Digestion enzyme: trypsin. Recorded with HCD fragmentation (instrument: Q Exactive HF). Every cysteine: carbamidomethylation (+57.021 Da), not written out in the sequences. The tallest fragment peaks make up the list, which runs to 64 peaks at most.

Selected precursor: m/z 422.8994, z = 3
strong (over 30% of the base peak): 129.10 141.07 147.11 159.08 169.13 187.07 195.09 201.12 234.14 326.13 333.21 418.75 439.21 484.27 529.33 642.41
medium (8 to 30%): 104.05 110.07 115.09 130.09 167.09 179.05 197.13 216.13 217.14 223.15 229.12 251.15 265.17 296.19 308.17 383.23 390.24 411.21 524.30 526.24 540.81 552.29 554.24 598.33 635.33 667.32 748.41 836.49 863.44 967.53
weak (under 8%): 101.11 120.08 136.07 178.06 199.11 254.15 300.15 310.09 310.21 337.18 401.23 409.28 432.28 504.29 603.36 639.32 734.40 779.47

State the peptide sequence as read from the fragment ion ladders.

The neutral mass of the precursor (m/z 422.8994, 3+) is 1265.676 Da.

y series, read from the C-terminus, starting from water plus a proton (19.018):
y1 147.11: +128.09 = K
y2 234.14: +87.03 = S
y3 333.21: +99.07 = V
y4 432.28: +99.07 = V
y5 529.33: +97.05 = P
y6 642.41: +113.08 = L/I
y7 779.47: +137.06 = H
y8 836.49: +57.02 = G
y9 967.53: +131.04 = M
From the last y ion to the intact peptide (MH+): 299.15 = a gap that could be L/I + W

b ions, from the N-terminus, starting at a proton (1.007):
b ion 187.07: +186.06 = a gap that could be W, or A + D, or E + G
b ion 300.15: +113.08 = L/I

Combined: (186.06 Da)LMGHLPVVSK. These steps give only the mass of each gap. Each L may be isoleucine.

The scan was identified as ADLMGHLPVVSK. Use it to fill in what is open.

186.06: AD, 186.064 by calculation
Total: 1265.680 Da calculated, 1265.676 Da from the precursor.

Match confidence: very strong
What each peak is: 101.11 imm K, 104.05 imm M, 110.07 imm H, 129.10 y1-H2O, 130.09 y1-NH3, 147.11 y1, 159.08 a2, 167.09 internal GH-CO, 169.13 internal PV-CO, 187.07 b2, 195.09 internal GH, 197.13 internal PV, 201.12 internal DL-CO, 216.13 y2-H2O, 223.15 internal HL-CO, 229.12 internal DL, 234.14 y2, 251.15 internal HL, 265.17 y5^2, 296.19 internal PVV, 300.15 b3, 308.17 internal GHL, 310.21 internal LPV, 326.13 internal MGH, 333.21 y3, 383.23 internal PVVS, 390.24 y7^2, 409.28 internal LPVV, 418.75 y8^2, 432.28 y4, 439.21 internal LMGH, 484.27 y9^2, 529.33 y5, 540.81 y10^2, 598.33 y11^2, 642.41 y6, 779.47 y7, 836.49 y8, 967.53 y9